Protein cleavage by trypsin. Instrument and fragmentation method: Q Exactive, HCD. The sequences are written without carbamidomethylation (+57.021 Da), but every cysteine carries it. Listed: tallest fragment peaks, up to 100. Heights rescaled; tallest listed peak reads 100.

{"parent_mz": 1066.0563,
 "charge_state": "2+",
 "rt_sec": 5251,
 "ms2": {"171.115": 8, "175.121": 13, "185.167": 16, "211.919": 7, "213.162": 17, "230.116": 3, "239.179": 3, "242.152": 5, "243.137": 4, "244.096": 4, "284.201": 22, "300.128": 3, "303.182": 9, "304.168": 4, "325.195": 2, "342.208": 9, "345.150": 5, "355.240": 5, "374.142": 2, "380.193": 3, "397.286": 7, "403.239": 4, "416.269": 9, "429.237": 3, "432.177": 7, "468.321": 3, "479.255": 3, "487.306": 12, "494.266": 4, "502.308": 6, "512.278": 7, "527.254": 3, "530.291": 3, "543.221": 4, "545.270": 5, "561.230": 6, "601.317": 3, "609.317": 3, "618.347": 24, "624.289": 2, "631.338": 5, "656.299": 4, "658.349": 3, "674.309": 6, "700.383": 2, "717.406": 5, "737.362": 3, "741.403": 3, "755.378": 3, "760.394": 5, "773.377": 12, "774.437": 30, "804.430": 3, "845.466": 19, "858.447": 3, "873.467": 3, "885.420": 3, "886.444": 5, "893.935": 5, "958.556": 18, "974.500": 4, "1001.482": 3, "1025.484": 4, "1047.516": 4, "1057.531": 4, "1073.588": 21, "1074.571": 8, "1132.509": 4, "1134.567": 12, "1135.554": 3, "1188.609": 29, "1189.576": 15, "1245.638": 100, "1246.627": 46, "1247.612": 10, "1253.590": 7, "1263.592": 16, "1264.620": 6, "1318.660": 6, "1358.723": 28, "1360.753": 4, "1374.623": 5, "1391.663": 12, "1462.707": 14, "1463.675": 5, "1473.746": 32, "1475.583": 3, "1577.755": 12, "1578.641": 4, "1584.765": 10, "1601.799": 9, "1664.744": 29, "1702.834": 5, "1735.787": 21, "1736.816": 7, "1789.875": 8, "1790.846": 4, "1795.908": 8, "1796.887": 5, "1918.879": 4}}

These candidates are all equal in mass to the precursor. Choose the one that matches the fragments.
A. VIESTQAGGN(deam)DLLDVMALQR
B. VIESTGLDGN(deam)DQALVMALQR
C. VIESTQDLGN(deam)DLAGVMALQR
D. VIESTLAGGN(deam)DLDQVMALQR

C; VIESTQDLGN(deam)DLAGVMALQR. Matching the b and y ions to the spectrum gives 17 for A, 15 for B, 26 for C and 17 for D.

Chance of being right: 95%
Interpreted peaks: 1245.64 -> y12, 1473.75 -> y14, 774.44 -> y7, 1188.61 -> y11, 1358.72 -> y13, 618.35 -> y5, 1073.59 -> y10, 845.47 -> y8, 958.56 -> y9, 213.16 -> b2, 185.17 -> a2, 175.12 -> y1, 487.31 -> y4, 773.38 -> b7, 1584.77 -> y15-NH3, 416.27 -> y3, 303.18 -> y2, 342.21 -> b3, 1601.80 -> y15, 1789.88 -> y17, 171.12 -> int LG, 512.28 -> b5-H2O, 432.18 -> int STQD, 1702.83 -> y16, 886.44 -> b8, 242.15 -> int LQ, 717.41 -> y6, 243.14 -> int IE, 1918.88 -> y18, 244.10 -> int QD, 1057.53 -> prec-NH3++, 230.12 -> int TQ, 737.36 -> y14++, 755.38 -> b7-H2O, 658.35 -> b6, 429.24 -> b4, 530.29 -> b5, 601.32 -> y5-NH3, 700.38 -> y6-NH3